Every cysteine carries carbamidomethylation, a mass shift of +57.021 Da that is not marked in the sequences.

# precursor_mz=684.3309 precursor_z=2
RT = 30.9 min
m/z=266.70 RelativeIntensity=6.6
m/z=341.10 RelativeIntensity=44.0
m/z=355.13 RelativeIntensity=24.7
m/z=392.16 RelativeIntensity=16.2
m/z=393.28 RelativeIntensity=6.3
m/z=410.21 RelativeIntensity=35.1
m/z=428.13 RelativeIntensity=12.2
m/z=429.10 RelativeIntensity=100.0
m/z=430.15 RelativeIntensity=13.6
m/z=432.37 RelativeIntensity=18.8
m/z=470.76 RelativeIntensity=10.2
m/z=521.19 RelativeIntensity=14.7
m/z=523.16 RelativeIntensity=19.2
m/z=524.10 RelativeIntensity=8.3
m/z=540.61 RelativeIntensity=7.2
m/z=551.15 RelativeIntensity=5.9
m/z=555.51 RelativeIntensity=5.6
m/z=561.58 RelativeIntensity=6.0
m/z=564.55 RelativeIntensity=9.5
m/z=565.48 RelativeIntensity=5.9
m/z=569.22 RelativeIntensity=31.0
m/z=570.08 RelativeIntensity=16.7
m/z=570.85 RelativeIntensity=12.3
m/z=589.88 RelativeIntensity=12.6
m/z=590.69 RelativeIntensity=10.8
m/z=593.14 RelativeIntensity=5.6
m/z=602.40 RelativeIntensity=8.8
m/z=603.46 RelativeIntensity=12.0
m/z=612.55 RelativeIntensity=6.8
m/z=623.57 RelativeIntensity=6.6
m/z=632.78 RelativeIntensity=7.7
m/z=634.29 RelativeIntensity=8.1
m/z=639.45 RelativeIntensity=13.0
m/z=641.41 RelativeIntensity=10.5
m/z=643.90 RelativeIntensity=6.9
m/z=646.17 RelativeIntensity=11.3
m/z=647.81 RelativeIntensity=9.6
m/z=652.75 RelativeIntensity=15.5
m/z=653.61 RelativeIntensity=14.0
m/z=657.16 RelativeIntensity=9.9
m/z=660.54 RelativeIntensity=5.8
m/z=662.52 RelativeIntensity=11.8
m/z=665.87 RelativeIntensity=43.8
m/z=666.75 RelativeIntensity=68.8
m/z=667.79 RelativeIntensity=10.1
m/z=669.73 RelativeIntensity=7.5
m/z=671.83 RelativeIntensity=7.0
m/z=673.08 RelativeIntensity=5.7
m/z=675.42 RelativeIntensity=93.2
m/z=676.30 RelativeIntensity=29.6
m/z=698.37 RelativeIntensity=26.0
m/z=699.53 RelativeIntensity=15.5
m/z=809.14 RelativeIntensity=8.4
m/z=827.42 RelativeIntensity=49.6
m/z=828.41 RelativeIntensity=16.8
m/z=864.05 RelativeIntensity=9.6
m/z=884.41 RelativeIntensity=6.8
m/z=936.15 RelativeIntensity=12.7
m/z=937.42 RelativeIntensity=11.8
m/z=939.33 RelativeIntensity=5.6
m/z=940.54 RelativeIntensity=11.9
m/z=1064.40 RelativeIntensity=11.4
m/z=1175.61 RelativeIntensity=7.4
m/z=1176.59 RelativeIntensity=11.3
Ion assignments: prec-H2O²⁺ 675.42, y6 827.42, b4-H2O 410.21, y4 569.22, y5 698.37, b5-H2O 523.16, y3 432.37, y6 13C 828.41, y5 13C 699.53, y8²⁺ 521.19, b4 428.13, y7 940.54, b9 1064.40, b10-NH3 1176.59, y7²⁺ 470.76, b5-H2O 13C 524.10, b10-H2O 1175.61
Likeliest peptide: [Gln->pyro-Glu]-QQSTLEEHKER, probability 99%
Mods: cyclisation to pyroglutamate on the N-terminus | Mass error: -0.3 ppm | Matched intensity: 36% | Cleavages seen: 7 of 10 | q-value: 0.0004 | Protein match: Zinc finger protein Eos (Ikzf4, Q8C208) | Taxon: Mus musculus

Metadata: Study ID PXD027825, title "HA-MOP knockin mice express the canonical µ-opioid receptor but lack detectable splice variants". Species: Mus musculus. Recorded for this sample: material: brain HA immunoprecipitate, HA-MOP gel band; genotype: HA-MOP knock-in (HA-tagged Oprm1); treatment: morphine; dose: 30 mg/kg i.p; time: 30 min; extract: anti-HA immunoprecipitation, in-gel tryptic digest. Protease for the digest: trypsin. Instrument: LTQ Orbitrap Velos; fragmentation: CID. MS2 resolution: low (0.5 m/z tolerance).